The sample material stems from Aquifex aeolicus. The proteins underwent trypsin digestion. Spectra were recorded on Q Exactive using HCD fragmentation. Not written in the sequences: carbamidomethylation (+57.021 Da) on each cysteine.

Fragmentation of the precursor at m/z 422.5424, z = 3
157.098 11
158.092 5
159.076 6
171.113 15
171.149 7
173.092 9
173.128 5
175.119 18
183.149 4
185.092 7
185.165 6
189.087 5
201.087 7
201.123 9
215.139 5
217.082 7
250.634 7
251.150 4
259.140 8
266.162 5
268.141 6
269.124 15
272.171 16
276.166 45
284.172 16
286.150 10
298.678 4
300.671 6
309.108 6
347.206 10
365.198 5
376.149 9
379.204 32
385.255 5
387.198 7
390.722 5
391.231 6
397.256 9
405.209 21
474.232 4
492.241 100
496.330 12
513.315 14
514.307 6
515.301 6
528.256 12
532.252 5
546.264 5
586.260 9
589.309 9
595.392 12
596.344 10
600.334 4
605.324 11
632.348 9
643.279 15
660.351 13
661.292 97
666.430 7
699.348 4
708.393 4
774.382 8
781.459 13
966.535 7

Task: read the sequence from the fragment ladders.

From precursor m/z 422.5424 and charge 3+, the neutral mass comes to 1264.605 Da.

y series from the C-terminal end, starting value H2O + H+ (19.018):
y1 175.119: +156.101 = R
y2 276.166: +101.047 = T
y3 405.209: +129.043 = E
y4 492.241: +87.032 = S
y5 605.324: +113.083 = L/I
Last y -> MH+ (whole peptide): 660.29 = a gap, not read here

b series, read from the N-terminus, starting from a proton (1.007):
b2 286.150: +285.143 = a gap, perhaps E + R, or V + W
b4 546.264: +260.114 = a gap, perhaps L/I + M(+15.99), or P + Y
b5 661.292: +115.028 = D
b6 774.382: +113.090 = L/I

Sequence with mass gaps: [gap 285.143][gap 260.114]DLSETR. L stands for leucine or isoleucine, which have the same mass.

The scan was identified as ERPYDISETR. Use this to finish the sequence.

The gap of 285.143 is ER, calculated 285.144.
The gap of 260.114 is PY, calculated 260.116.
The whole peptide comes to 1264.605 Da, against 1264.605 measured.

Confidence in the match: 99%
Assignments:
175.119 y1+
276.166 y2+
405.209 y3+
492.241 y4+
605.324 y5+
286.150 b2+
546.264 b4+
661.292 b5+
774.382 b6+
158.092 y1-NH3+
259.140 y2-NH3+
387.198 y3-H2O+
474.232 y4-H2O+
268.141 b2-H2O+
269.124 b2-NH3+
528.256 b4-H2O+
643.279 b5-H2O+
173.128 int(IS-CO)
189.087 int(SE-CO)
201.123 int(IS)
217.082 int(SE)
376.149 int(PYD)
532.252 int(RPYD)